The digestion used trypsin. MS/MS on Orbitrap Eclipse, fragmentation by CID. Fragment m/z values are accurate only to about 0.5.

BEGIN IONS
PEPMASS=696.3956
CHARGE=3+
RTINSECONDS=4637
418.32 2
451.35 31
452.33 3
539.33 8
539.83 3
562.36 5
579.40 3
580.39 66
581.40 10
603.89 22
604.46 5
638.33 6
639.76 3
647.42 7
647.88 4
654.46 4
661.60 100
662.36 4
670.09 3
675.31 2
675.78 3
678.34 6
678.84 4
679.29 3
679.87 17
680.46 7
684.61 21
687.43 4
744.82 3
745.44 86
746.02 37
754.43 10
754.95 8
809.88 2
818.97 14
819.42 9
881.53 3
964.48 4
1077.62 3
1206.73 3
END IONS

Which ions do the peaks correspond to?
y9-H2O^2 at 661.60, b12-H2O^2 at 745.44, y2 at 580.39, y1 at 451.35, b9^2 at 603.89, b13^2 at 818.97, y2 iso1 at 581.40, b12^2 at 754.43, b8^2 at 539.33, b10-H2O^2 at 638.33, b7 at 964.48, b9 at 1206.73, y1 iso1 at 452.33, y5 at 881.53, b8 at 1077.62, b1 at 418.32

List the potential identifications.
[+304.2071]-IAGTTTDLESTLEK[+304.2071]
Confidence: 99%

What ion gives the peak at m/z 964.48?
The ion b7 gives the peak at m/z 964.48; it corresponds to the first 7 residues (IAGTTTD), charge 1+.

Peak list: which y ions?
y1, y2 and y5.

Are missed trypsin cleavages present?
No, none.